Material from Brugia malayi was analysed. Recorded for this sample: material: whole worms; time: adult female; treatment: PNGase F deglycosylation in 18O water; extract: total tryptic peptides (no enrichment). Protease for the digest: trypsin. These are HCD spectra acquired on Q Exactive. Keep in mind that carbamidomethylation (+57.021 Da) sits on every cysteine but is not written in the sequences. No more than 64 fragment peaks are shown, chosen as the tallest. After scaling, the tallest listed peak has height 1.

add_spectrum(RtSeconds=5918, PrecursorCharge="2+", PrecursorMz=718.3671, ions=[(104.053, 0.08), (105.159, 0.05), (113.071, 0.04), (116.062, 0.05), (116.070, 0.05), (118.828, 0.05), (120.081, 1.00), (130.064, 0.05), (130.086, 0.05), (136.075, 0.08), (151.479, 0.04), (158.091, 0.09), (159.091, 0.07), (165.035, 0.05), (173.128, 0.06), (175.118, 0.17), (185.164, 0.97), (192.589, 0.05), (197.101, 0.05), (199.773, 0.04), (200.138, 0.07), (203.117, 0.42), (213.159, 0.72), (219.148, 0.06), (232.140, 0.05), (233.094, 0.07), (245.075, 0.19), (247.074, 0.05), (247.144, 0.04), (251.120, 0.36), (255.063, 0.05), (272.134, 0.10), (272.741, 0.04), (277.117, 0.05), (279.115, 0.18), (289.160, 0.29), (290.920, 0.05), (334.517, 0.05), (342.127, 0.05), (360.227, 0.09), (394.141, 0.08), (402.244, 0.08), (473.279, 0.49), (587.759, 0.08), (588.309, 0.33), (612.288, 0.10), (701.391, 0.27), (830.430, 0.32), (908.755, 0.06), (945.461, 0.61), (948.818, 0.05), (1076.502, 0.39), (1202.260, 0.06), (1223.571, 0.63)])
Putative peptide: IVFMDEIDAIGGR - 0.99
Modifications: none; Molecular formula: C63H102N16O20S; Calculated monoisotopic mass: 1434.7177 Da; Cleavages seen: 11 of 12; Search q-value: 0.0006; Observed mass: 1434.720 Da; Residues the ladder does not order: I1-V2
Annotated peaks:
- y1, 175.118
- y2, 232.140
- y3, 289.160
- y4, 402.244
- y5, 473.279
- y6, 588.309
- y7, 701.391
- y8, 830.430
- y9, 945.461
- y10, 1076.502
- y11, 1223.571
- y11^2+, 612.288
- b2, 213.159
- b3, 360.227
- y1-17, 158.091
- y3-17, 272.134
- a2, 185.164
- int VF-28, 219.148
- int DE, 245.075
- int MD, 247.074
- int VF, 247.144
- int FM-28, 251.120
- int FM, 279.115
- int FMD, 394.141
- imm(M), 104.053
- imm(F), 120.081